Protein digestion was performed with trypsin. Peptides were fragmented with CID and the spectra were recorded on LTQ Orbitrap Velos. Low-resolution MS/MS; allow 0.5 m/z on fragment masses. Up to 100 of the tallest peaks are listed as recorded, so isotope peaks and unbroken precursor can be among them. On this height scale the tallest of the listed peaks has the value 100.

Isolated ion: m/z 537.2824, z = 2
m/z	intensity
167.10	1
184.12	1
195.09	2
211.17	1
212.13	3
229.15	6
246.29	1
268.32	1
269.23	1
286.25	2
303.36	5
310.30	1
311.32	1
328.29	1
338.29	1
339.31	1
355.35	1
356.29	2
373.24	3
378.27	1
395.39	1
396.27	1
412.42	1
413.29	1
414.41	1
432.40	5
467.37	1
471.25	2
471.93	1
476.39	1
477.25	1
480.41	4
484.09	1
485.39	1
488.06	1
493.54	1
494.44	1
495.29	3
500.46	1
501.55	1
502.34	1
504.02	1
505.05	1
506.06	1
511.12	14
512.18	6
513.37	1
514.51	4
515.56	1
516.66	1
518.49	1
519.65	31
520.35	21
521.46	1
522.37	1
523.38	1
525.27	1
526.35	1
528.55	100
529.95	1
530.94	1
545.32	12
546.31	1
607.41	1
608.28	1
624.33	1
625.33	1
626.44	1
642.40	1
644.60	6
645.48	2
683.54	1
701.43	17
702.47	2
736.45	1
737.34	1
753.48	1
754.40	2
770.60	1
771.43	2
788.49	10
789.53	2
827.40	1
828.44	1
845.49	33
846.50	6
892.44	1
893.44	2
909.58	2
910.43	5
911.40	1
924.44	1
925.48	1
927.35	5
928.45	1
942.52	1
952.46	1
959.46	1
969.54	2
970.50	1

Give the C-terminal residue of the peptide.
K, lysine.

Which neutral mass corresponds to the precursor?
Applying (m/z − 1.00728) × 2 yields 1072.550 Da.

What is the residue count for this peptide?
The peptide is 11 residues long.

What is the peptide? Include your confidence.
1. NNGSGVLEGVK 0.99

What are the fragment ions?
303.36: y3; 432.40: y4; 545.32: y5; 644.60: y6; 701.43: y7; 788.49: y8; 845.49: y9; 480.41: y10++; 373.24: b4; 927.35: b10; 212.13: b2-NH3; 511.12: b6-H2O; 754.40: b8-NH3; 910.43: b10-NH3; 528.55: precursor-H2O++; 546.31: y5 13C; 645.48: y6 13C; 702.47: y7 13C; 789.53: y8 13C; 846.50: y9 13C; 911.40: b10-NH3 13C; 928.45: b10 13C

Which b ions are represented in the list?
b4 and b10.